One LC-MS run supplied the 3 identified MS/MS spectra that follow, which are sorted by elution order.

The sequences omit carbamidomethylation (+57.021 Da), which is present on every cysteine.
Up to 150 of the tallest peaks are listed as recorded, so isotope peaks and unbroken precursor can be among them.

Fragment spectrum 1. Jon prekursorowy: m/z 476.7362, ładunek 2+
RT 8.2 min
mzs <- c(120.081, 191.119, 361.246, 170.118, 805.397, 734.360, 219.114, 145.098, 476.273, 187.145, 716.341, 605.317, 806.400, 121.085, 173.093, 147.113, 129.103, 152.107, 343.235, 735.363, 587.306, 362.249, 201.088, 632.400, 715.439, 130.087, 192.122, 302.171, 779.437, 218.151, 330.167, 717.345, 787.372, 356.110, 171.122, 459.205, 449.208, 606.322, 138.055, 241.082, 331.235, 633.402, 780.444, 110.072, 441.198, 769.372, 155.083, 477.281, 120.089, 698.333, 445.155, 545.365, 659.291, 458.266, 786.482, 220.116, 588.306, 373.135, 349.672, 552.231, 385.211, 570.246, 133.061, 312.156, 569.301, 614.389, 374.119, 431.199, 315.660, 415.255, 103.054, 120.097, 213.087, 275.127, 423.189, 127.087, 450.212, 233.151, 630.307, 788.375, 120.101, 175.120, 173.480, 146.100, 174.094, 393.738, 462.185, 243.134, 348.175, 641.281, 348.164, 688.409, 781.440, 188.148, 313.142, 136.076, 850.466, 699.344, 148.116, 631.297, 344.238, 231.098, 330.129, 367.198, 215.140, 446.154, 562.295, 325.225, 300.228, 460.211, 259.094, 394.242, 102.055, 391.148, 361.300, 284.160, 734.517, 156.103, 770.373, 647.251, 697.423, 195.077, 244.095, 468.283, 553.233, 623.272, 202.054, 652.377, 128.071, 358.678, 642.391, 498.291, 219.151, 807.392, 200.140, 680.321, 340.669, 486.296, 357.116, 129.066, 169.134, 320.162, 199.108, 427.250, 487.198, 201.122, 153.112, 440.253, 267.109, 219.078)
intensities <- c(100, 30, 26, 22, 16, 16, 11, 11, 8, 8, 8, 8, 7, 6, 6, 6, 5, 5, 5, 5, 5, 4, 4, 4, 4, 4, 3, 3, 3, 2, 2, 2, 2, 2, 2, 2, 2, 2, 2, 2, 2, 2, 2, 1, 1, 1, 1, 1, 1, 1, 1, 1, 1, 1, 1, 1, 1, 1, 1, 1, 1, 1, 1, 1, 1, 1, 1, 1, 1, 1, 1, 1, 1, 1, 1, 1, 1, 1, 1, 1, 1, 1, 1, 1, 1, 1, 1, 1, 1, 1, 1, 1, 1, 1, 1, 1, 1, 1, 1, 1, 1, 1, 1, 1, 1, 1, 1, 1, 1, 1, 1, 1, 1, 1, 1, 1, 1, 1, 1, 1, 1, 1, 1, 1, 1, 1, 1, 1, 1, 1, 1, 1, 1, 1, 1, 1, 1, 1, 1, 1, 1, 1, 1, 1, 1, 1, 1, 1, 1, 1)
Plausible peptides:
  FAEEDK[+86.0368]K (confidence 90%)
Fragment annotation:
m/z 102.055: immonium E
m/z 120.081: immonium F
m/z 129.103: y(1)-H2O
m/z 130.087: y(1)-NH3
m/z 147.113: y(1)
m/z 148.116: y(1) iso1
m/z 173.093: int. AE-CO
m/z 174.094: int. AE-CO iso1
m/z 191.119: a(2)
m/z 192.122: a(2) iso1
m/z 201.088: int. AE
m/z 219.114: b(2)
m/z 220.116: b(2) iso1
m/z 231.098: int. EE-CO
m/z 241.082: int. EE-H2O
m/z 259.094: int. EE
m/z 302.171: int. DK[+86.0368]-CO
m/z 320.162: a(3)
m/z 330.129: int. AEE
m/z 330.167: int. DK[+86.0368]
m/z 343.235: y(2)-H2O
m/z 344.238: y(2)-H2O iso1
m/z 356.110: int. EED-H2O
m/z 357.116: int. EED-H2O iso1
m/z 358.678: y(5)-H2O++
m/z 361.246: y(2)
m/z 362.249: y(2) iso1
m/z 374.119: int. EED
m/z 445.155: int. AEED
m/z 446.154: int. AEED iso1
m/z 458.266: y(3)-H2O
m/z 587.306: y(4)-H2O
m/z 588.306: y(4)-H2O iso1
m/z 605.317: y(4)
m/z 606.322: y(4) iso1
m/z 734.360: y(5)
m/z 735.363: y(5) iso1
m/z 805.397: y(6)
m/z 806.400: y(6) iso1

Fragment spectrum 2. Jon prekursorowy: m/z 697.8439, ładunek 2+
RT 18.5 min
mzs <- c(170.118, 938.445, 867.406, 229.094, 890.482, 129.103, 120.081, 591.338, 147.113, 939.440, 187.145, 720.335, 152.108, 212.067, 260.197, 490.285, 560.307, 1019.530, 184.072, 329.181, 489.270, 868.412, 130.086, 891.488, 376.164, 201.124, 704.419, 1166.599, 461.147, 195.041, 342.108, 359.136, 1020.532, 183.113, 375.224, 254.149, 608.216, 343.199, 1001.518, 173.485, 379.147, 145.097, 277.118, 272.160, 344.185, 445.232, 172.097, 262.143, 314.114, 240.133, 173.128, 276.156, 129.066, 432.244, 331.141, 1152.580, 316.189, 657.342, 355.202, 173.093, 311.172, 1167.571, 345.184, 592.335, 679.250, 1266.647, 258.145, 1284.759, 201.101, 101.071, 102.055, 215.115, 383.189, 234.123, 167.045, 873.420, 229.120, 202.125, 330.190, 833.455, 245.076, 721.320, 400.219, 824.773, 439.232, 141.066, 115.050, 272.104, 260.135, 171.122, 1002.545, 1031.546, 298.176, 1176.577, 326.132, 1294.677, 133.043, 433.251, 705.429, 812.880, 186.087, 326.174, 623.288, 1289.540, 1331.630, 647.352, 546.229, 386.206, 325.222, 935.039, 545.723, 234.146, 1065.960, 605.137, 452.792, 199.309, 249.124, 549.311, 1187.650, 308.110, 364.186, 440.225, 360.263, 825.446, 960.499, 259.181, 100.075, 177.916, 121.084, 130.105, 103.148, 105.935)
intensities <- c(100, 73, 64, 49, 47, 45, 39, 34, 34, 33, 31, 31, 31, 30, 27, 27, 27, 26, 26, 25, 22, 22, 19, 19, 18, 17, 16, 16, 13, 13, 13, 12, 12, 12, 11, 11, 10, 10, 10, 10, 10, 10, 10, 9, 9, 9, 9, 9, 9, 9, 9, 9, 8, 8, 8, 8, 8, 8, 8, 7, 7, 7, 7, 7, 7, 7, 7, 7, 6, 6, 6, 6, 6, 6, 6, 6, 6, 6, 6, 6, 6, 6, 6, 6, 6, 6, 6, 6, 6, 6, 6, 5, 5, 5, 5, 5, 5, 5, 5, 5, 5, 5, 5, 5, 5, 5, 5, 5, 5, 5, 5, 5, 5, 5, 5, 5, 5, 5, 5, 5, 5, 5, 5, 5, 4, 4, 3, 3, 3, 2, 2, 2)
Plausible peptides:
  NNFEGEITK[+86.0368]EK (confidence 90%)
Fragment annotation:
m/z 102.055: immonium E
m/z 120.081: immonium F
m/z 121.084: immonium F iso1
m/z 129.103: y(1)-H2O
m/z 130.086: y(1)-NH3
m/z 130.105: y(1)-H2O iso1
m/z 147.113: y(1)
m/z 201.101: a(2)
m/z 212.067: b(2)-NH3
m/z 229.094: b(2)
m/z 258.145: y(2)-H2O
m/z 276.156: y(2)
m/z 359.136: b(3)-NH3
m/z 376.164: b(3)
m/z 445.232: int. TK[+86.0368]E
m/z 490.285: y(3)
m/z 591.338: y(4)
m/z 704.419: y(5)
m/z 705.429: y(5) iso1
m/z 833.455: y(6)
m/z 890.482: y(7)
m/z 891.488: y(7) iso1
m/z 1001.518: y(8)-H2O
m/z 1019.530: y(8)
m/z 1020.532: y(8) iso1
m/z 1166.599: y(9)

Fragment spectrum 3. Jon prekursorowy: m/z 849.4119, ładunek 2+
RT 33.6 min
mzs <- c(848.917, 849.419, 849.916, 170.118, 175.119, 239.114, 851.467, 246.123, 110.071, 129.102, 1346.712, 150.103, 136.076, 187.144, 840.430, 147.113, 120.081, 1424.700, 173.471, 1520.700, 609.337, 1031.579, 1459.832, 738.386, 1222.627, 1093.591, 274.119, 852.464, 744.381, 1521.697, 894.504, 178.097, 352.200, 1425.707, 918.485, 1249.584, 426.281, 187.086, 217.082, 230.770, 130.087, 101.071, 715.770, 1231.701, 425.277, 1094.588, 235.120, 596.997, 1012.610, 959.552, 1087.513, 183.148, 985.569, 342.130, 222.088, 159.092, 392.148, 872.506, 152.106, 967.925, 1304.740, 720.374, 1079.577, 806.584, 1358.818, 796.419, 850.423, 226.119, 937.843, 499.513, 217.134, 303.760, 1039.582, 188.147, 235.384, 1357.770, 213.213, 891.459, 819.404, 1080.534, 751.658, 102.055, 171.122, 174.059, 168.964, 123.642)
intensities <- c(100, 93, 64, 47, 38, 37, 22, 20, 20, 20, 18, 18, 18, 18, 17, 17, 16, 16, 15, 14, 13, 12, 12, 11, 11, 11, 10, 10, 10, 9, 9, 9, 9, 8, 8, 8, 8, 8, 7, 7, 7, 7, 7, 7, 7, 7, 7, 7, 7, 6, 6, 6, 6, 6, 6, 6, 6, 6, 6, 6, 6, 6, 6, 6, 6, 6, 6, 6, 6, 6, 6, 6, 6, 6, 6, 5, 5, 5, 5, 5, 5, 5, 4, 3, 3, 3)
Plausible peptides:
  SWDSEEILEGYK[+86.0368]R (confidence 90%)
Fragment annotation:
m/z 102.055: immonium E
m/z 136.076: immonium Y
m/z 159.092: immonium W
m/z 175.119: y(1)
m/z 246.123: a(2)
m/z 274.119: b(2)
m/z 609.337: y(4)
m/z 720.374: y(5)-H2O
m/z 738.386: y(5)
m/z 851.467: y(6)
m/z 852.464: y(6) iso1
m/z 1093.591: y(8)
m/z 1094.588: y(8) iso1
m/z 1222.627: y(9)
m/z 1424.700: y(11)
m/z 1425.707: y(11) iso1

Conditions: The sample was prepared from Mus musculus. The study examines how lactate accumulating during the ischemia stage of ischemic stroke affects brain injury through protein lysine lactylation. Label-free proteome and lactylproteome profiling compared mouse ischemic cortex from sham mice, mice after 6 h ischemia, and mice after 1.5 h ischemia plus 24 h reperfusion, with three replicates per group. For digestion, trypsin was used. MS/MS on Q Exactive Plus, fragmentation by HCD.